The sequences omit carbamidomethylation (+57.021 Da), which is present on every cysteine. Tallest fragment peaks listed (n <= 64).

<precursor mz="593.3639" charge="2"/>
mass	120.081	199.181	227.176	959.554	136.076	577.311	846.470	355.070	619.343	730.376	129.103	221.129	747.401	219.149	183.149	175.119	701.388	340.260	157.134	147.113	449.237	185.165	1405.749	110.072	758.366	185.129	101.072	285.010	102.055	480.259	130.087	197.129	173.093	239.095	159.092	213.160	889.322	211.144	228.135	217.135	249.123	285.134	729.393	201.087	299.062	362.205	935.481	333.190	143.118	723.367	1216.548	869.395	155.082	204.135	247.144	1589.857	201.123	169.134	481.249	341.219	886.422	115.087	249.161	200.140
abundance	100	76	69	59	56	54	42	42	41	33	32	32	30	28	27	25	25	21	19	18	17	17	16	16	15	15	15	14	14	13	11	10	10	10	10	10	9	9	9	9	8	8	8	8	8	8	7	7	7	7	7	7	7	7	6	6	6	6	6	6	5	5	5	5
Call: IIIVQGLSGTGK
Probability correct: 99%
Modified residues: none
Chemical formula: C53H96N14O16
Precursor error: +0.3 ppm
Matched intensity: 40%
Bond coverage: 8 of 11
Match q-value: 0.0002
Protein match: Uncharacterized protein (Tb03.30P12.1130, Q57ZA1)
Species: Trypanosoma brucei
Precursor neutral mass: 1184.713 Da
Assignments:
- immonium Q, 101.072
- y1-H2O, 129.103
- y1-NH3, 130.087
- y1, 147.113
- a2, 199.181
- y2, 204.135
- b2, 227.176
- b3, 340.260
- int IVQ, 341.219
- y4, 362.205
- y5, 449.237
- y7, 619.343
- y8-H2O, 729.393
- y8-NH3, 730.376
- y8, 747.401
- y9, 846.470
- y10, 959.554

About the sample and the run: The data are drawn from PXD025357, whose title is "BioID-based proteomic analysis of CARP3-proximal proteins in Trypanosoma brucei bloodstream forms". Sample from Trypanosoma brucei. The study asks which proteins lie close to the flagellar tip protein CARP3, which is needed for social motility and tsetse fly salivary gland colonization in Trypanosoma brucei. Experimental condition: material: cells; time: bloodstream form. Proteins were digested with trypsin. The data come from Q Exactive. Processing: isotope clusters collapsed and converted to charge 1; other peaks left as measured.